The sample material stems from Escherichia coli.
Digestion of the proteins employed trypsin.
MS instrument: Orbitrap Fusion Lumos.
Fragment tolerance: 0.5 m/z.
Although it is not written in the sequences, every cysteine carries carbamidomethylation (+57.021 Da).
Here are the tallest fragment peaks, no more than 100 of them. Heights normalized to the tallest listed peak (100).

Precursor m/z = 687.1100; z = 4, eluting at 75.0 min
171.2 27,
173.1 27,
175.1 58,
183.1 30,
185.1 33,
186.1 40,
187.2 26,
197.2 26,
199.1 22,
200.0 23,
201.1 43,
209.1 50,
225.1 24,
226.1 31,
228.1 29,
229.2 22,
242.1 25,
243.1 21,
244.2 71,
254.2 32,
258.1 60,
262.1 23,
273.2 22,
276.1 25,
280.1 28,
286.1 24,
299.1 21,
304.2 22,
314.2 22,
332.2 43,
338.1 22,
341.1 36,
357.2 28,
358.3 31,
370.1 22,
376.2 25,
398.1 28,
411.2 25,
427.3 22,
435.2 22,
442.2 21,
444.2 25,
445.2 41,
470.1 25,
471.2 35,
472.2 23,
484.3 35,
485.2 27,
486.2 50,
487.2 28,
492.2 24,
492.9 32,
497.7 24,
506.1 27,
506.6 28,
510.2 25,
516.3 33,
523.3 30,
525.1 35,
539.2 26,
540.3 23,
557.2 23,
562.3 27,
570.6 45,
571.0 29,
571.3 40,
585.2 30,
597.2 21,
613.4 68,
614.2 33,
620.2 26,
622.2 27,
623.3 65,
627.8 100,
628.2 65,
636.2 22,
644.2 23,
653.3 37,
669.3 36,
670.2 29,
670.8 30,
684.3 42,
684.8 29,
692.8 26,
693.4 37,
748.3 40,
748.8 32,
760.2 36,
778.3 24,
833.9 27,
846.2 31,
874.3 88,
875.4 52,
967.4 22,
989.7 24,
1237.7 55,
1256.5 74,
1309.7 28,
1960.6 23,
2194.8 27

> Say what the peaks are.
ion	m/z
y3 +GKK	332.2
y4 +L	445.2
y5 +A	516.3
y6 +H	653.3
y9 +NEA	967.4
b3 +VRN	370.1
b6 +NEF	760.2
b7 +N	874.3
b8 2+ +H	506.6
b9 2+ +E	570.6
b10 2+ +N	627.8
b11 2+ +L	684.3
b12 2+ +Q	748.3
b14 2+ +LG	833.9
y2-NH3	258.1
y3-H2O	314.2
a2	228.1
y8 2+ or y4-H2O	427.3
b4 or y9 2+	484.3
b7 M+1	875.4

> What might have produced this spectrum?
VRNNEFNHENLQLGINEAHALGKK
Confidence: near certain

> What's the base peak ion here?
For m/z 627.8, the assignment is b10 2+: the first 10 residues (VRNNEFNHEN), charge 2+.

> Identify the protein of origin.
tRNA hydroxylation protein P (trhP, P76403), residues 38 to 61.

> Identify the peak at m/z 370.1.
Peak at m/z 370.1, assigned b3: the first 3 residues (VRN), charge 1+.